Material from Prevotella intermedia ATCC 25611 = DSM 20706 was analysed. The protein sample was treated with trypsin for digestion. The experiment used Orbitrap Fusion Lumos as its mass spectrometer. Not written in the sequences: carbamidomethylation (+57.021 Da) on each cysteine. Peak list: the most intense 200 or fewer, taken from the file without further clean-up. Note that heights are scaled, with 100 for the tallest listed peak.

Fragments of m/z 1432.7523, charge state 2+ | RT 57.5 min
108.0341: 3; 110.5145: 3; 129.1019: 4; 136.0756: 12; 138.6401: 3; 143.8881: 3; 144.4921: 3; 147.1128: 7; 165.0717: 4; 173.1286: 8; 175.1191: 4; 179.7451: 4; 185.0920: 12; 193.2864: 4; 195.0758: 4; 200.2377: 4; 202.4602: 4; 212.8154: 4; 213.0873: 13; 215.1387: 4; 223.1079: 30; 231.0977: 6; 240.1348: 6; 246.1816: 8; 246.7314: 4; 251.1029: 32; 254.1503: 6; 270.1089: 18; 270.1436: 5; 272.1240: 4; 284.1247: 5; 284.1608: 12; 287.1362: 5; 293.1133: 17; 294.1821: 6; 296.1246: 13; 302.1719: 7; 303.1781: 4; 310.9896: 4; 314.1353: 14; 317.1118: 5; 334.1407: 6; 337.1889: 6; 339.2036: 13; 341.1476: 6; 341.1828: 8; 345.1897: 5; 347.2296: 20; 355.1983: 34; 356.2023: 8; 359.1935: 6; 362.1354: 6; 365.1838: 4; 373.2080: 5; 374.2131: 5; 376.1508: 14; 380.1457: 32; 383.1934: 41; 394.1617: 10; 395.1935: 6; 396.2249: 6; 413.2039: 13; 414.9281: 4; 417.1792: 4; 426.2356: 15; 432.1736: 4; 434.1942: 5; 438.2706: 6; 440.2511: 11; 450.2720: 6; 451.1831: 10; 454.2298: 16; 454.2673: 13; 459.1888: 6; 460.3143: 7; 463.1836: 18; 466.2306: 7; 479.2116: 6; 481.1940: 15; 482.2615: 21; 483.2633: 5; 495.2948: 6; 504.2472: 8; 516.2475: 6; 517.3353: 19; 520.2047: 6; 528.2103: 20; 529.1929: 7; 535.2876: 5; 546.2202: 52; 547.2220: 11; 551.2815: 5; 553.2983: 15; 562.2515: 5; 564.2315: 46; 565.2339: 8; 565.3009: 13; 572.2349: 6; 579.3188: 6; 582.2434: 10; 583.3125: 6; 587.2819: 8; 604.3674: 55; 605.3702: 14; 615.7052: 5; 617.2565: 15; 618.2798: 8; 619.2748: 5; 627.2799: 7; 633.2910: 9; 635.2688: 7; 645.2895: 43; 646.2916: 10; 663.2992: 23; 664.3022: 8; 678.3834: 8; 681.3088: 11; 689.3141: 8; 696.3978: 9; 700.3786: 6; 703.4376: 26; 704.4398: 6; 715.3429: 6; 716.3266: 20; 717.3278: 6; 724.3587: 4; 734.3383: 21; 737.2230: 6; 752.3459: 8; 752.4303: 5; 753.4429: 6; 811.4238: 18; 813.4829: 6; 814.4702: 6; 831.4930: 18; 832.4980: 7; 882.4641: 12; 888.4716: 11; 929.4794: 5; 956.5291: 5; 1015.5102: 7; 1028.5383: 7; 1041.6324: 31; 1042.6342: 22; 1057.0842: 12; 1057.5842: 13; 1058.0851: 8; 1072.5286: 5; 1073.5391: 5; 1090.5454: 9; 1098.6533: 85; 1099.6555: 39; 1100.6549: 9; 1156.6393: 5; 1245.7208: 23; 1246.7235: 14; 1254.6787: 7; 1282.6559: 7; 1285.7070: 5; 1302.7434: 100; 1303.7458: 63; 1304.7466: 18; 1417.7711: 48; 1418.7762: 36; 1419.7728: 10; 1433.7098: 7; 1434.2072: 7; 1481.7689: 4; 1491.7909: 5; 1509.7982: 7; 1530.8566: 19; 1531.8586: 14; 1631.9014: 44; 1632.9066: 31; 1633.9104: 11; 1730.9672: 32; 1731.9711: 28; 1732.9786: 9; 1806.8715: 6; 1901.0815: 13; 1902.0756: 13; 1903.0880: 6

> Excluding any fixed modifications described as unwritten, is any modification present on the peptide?
None.

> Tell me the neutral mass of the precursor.
With 1.00728 as the proton mass, (m/z − 1.00728) × 2 = 2863.490 Da.

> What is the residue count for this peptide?
28 residues in total.

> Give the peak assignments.
y1 147.1128
y2 246.1816
y3 347.2296
y4 460.3143
y5 517.3353
y6 604.3674
y7 703.4376
y8 831.4930
y10 1041.6324
y11 1098.6533
y12 1245.7208
y13 1302.7434
y14 1417.7711
y15 1530.8566
y16 1631.9014
y17 1730.9672
y19 1901.0815
y21^2+ 1057.0842
b2 251.1029
b3 380.1457
b4 481.1940
b5 582.2434
b6 681.3088
b7 752.3459
y1-H2O 129.1019
y8-H2O 813.4829
y8-NH3 814.4702
y13-NH3 1285.7070
y14-H2O^2+ 700.3786
b3-H2O 362.1354
b4-H2O 463.1836
b5-H2O 564.2315
b6-H2O 663.2992
b7-H2O 734.3383
a2 223.1079
int PD-CO 185.0920
int PD 213.0873
int TL 215.1387
int ET 231.0977
int PDG 270.1089
int APD 284.1247
int TTV-H2O 284.1608
int YE 293.1133
int TTV 302.1719
int PIQ 339.2036
int APDG 341.1476
int SGLT 359.1935
int TTVA 373.2080
int YET-H2O 376.1508
int VAPD 383.1934
int YET 394.1617
int GPIQ 396.2249
int PIQV 438.2706
int PDGIV 482.2615
int PDGIVT 583.3125
immonium Y 136.0756
int PDGIV isotope 483.2633
b5-H2O isotope 565.2339
y6 isotope 605.3702
b6-H2O isotope 664.3022
y7 isotope 704.4398
y8 isotope 832.4980
y10 isotope 1042.6342
y21^2+ isotope 1057.5842
y21^2+ 2nd isotope 1058.0851
y11 isotope 1099.6555
y11 2nd isotope 1100.6549
y12 isotope 1246.7235
y13 isotope 1303.7458
y13 2nd isotope 1304.7466
y14 isotope 1418.7762
y14 2nd isotope 1419.7728
y15 isotope 1531.8586
y16 isotope 1632.9066
y16 2nd isotope 1633.9104
y17 isotope 1731.9711
y17 2nd isotope 1732.9786
y19 isotope 1902.0756
y19 2nd isotope 1903.0880

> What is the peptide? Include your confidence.
SYETTVAPDGIVTLDGFGPIQVSGLTVK
Confidence: 99%

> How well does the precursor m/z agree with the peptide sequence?
Since the calculated m/z is 1432.7500, the error works out to +1.6 ppm.

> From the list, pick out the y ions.
y1, y2, y3, y4, y5, y6, y7, y8, y10, y11, y12, y13, y14, y15, y16, y17, y19 and y21.

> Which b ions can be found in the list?
b2, b3, b4, b5, b6 and b7.

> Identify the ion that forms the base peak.
The ion y13 accounts for m/z 1302.7434: the last 13 residues (GFGPIQVSGLTVK), charge 1+.